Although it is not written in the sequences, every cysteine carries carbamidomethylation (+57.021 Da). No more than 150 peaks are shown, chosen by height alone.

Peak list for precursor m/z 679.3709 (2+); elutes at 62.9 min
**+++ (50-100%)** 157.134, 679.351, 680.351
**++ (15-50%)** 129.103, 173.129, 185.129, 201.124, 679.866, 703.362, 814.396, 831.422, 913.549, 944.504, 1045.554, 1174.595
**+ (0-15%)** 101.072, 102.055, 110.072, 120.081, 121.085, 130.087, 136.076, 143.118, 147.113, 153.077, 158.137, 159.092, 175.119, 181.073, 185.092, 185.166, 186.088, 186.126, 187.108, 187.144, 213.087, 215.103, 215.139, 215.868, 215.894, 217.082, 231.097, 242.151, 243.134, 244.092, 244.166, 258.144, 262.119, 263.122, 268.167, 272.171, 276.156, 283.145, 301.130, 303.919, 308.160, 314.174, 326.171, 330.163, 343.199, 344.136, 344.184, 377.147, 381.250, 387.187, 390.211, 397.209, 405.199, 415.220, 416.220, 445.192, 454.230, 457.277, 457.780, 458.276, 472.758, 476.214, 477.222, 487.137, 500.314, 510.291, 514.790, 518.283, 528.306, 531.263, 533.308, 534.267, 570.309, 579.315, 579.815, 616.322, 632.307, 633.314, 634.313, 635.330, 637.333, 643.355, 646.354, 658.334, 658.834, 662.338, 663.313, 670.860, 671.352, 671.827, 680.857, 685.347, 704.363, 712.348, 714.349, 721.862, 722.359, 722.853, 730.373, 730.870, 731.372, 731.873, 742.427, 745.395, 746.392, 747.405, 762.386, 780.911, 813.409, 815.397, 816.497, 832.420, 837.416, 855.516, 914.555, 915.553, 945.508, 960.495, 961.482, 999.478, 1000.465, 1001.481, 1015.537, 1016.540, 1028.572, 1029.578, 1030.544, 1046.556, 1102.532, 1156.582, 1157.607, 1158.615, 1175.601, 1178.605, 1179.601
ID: SLEDPLGINSGKK 0.99
PTMs: none | Monoisotopic mass: 1356.7249 Da | Precursor mass error: +1.7 ppm | Matched intensity: 18% | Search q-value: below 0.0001 | Protein match: Integrin alpha-1 (Itga1, Q3V3R4) | Residues: 1033-1045 | Observed mass: 1356.727 Da | Order not shown by the fragments: S1-L2, L6-G7, N9-K12
Peaks accounted for: 173.129 a2, 913.549 y9, 201.124 b2, 129.103 y1-H2O, 457.277 y9^2, 914.555 y9 13C, 147.113 y1, 1157.607 y11, 670.860 precursor-NH3^2, 1028.572 y10, 102.055 imm(E), 457.780 y9^2 13C, 445.192 b4, 1158.615 y11 13C, 1029.578 y10 13C, 533.308 y5, 130.087 y1-NH3, 330.163 b3, 514.790 y10^2, 570.309 y11-H2O^2, 579.315 y11^2, 816.497 y8, 579.815 y11^2 13C, 712.348 b7, 343.199 y7-H2O^2, 915.553 y9 13C2

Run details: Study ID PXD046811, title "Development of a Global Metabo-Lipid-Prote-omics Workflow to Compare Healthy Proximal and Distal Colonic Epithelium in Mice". The sample was taken from Mus musculus. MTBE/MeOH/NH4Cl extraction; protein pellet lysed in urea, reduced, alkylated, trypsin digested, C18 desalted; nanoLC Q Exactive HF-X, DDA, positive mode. For digestion, trypsin was used. These are HCD spectra acquired on Q Exactive HF-X.